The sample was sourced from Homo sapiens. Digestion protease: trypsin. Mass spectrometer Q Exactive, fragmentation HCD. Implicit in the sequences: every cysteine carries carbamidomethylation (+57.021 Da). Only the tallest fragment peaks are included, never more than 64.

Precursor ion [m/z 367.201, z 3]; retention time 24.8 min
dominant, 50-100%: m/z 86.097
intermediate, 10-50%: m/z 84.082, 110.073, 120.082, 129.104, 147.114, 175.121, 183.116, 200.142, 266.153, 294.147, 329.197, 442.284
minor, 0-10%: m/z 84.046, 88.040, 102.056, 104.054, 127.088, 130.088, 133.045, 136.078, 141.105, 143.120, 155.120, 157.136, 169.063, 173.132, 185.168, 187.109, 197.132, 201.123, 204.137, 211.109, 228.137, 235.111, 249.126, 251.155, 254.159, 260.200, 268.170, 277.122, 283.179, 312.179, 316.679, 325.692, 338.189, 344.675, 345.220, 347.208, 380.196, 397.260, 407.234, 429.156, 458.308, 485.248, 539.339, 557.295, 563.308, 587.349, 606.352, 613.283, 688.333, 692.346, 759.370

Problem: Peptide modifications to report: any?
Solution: No modification to report.

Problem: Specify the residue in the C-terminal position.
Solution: K (lysine).

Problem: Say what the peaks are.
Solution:
ion	m/z
y1	147.114
y2	260.200
y3	397.260
y4	557.295
y5	688.333
y5 2+	344.675
y6	759.370
b2	228.137
y1-H2O	129.104
y1-NH3	130.088
b2-NH3	211.109
a2	200.142
internal HL	251.155
imm. K-NH3	84.082
imm. L/I	86.097
imm. M	104.054
imm. H	110.073
imm. C(cam)	133.045

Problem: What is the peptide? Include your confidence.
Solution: LNLAMCHLK 99%

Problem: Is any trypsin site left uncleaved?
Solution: There are none.